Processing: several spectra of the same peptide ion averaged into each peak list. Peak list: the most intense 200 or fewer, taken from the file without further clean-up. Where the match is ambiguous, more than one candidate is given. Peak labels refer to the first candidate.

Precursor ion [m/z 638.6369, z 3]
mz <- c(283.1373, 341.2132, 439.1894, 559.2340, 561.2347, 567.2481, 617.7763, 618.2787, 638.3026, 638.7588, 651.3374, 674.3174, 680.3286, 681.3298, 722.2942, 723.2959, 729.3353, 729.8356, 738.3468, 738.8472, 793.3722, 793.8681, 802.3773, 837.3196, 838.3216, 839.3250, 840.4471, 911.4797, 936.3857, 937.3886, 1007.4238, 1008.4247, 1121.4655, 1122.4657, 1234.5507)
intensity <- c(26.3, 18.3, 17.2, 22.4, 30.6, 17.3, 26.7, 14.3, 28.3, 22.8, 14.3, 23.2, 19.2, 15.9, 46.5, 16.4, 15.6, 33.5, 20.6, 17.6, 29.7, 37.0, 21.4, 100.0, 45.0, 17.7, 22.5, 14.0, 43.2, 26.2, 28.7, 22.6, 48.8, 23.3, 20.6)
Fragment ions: 283.1373: a2, 341.2132: internal LIN, 439.1894: b3, 559.2340: y4, 561.2347: y9²⁺, 567.2481: b4, 617.7763: y10²⁺, 618.2787: y10²⁺ iso1, 674.3174: y11²⁺, 680.3286: b5, 681.3298: b5 iso1, 722.2942: y5, 723.2959: y5 iso1, 729.3353: y12-H2O²⁺, 729.8356: y12-NH3²⁺, 738.3468: y12²⁺, 738.8472: y12²⁺ iso1, 793.3722: y13-H2O²⁺, 793.8681: y13-NH3²⁺, 802.3773: y13²⁺, 837.3196: y6, 838.3216: y6 iso1, 839.3250: y6 iso2, 936.3857: y7, 937.3886: y7 iso1, 1007.4238: y8, 1008.4247: y8 iso1, 1121.4655: y9, 1122.4657: y9 iso1, 1234.5507: y10
Peptide matches:
* YFQQLINAVDYC(+57.02)HSR (prob. 99%)
Modifications: carbamidomethylation on C12
Bond coverage: 10 of 14
Order taken from the database: Y1-F2, C12-R15

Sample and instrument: This one is from Zea mays. Ions fragmented via CID.